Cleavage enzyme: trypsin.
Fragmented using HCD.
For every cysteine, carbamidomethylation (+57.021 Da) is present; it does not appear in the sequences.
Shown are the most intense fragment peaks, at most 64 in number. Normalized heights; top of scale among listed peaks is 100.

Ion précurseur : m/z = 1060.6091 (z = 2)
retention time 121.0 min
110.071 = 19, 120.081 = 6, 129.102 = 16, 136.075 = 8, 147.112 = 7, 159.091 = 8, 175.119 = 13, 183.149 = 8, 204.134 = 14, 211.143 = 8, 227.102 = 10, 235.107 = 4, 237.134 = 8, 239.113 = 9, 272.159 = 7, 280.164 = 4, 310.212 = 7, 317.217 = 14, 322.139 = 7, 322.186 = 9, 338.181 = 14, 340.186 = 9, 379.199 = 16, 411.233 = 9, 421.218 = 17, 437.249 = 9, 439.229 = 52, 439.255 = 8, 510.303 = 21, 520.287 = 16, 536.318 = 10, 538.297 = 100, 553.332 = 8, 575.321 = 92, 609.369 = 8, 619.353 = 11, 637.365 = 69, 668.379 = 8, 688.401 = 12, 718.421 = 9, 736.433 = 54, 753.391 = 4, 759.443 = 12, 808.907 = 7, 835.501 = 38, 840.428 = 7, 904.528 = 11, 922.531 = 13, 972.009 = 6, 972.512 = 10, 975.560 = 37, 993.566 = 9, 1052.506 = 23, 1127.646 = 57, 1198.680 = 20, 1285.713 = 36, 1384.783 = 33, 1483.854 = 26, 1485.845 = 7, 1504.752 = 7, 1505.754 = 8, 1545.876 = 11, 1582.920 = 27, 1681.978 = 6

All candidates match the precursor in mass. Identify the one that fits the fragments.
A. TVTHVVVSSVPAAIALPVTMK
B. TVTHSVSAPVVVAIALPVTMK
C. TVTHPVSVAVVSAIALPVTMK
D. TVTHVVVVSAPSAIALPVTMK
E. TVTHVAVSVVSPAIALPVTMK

Option: D; peptide: TVTHVVVVSAPSAIALPVTMK. Number of matched b and y ions: 14 for A, 8 for B, 9 for C, 19 for D and 12 for E.

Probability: 99%
Fragment annotation:
538.297	b5
575.321	y5
637.365	b6
1127.646	y11
736.433	b7
439.229	b4
835.501	b8
975.560	b10-H2O
1285.713	y13
1384.783	y14
1582.920	y16
1483.854	y15
510.303	a5
1198.680	y12
110.071	Imm-H
421.218	b4-H2O
379.199	y3
129.102	y1-H2O
520.287	b5-H2O
338.181	int. VTH
922.531	b9
759.443	y7
688.401	y6
904.528	b9-H2O
619.353	b6-H2O
239.113	int. TH
437.249	int. VTHV
411.233	a4
718.421	b7-H2O
993.566	b10
237.134	int. HV
609.369	a6
183.149	int. LP-CO
553.332	int. PSAIAL
211.143	int. LP
147.112	y1
310.212	int. LPV
272.159	int. SAI
1681.978	y17